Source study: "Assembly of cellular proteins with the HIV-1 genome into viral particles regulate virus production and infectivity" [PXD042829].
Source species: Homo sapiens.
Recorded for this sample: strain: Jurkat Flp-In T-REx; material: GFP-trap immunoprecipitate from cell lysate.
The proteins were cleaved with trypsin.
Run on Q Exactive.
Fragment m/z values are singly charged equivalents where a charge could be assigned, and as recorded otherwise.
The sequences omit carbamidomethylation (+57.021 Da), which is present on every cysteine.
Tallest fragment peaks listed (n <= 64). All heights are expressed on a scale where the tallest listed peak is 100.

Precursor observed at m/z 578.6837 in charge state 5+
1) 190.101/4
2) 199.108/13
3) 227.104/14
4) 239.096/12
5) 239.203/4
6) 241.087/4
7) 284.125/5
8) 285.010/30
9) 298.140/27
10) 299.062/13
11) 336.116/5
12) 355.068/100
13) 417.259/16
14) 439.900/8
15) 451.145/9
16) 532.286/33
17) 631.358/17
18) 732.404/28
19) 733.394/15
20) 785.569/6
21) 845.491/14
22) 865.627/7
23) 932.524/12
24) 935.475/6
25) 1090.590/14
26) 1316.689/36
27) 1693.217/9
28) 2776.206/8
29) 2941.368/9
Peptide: LIDDYGVEEEPAELPEGTSLTVDNKR (prob. 90%)
Chemical formula: C124H197N31O48 | Theoretical neutral mass: 2888.3927 Da | Explained intensity: 44% | Cleavages seen: 8 of 25 | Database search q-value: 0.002 | From protein: Transcriptional activator protein Pur-alpha (PURA, Q00577) | Protein positions: 205-230 | Species: Homo sapiens | Measured neutral mass: 2888.382 Da
Assigned peaks: 1316.69 -> y12 | 532.29 -> y4 | 732.40 -> y6 | 298.14 -> internal EPA | 631.36 -> y5 | 417.26 -> y3 | 1090.59 -> y10 | 845.49 -> y7 | 932.52 -> y8 | 451.15 -> internal DDYG | 284.13 -> internal PEG